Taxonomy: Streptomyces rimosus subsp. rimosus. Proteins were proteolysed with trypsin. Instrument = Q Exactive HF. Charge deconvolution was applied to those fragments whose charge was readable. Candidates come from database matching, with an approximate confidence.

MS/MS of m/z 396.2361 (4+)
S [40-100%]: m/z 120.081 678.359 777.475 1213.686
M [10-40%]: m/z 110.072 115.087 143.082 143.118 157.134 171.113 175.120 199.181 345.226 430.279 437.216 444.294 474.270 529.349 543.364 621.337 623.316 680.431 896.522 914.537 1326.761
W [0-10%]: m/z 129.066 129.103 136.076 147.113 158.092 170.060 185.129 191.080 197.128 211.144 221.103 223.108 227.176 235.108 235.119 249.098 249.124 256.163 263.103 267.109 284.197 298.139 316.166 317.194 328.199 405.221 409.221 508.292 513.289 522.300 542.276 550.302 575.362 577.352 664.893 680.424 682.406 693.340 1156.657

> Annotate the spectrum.
175.12 [y1 +R], 345.23 [y3 +AV], 444.29 [y4 +V], 543.36 [y5 +V], 680.42 [y6 +H], 777.48 [y7 +P], 914.54 [y8 +H], 1156.66 [y10 +LE], 1213.69 [y11 +G], 1326.76 [y12 +L], 143.08 [b2 +AA], 256.16 [b3 +L], 158.09 [y1-NH3], 328.20 [y3-NH3], 513.29 [y9-H2O^2+], 115.09 [a2], 143.12 [int(LG-CO)], 157.13 [int(AL-CO)], 171.11 [int(LG)], 185.13 [int(AL)], 199.18 [int(LL-CO)], 227.18 [int(LL)], 235.12 [int(HP)], 249.10 [int(EH-H2O)], 267.11 [int(EH)], 284.20 [int(LLG)], 437.22 [int(GLEH)], 110.07 [imm(H)]

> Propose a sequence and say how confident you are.
1) AALLGLEHPHVVAVR [0.99]

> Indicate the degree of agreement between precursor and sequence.
The mass error is +0.1 ppm, as the calculated m/z is 396.2361.

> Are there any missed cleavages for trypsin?
No site was missed.

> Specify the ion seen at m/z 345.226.
The peak at m/z 345.226 is assigned to y3, which represents the last 3 residues (AVR), charge 1+.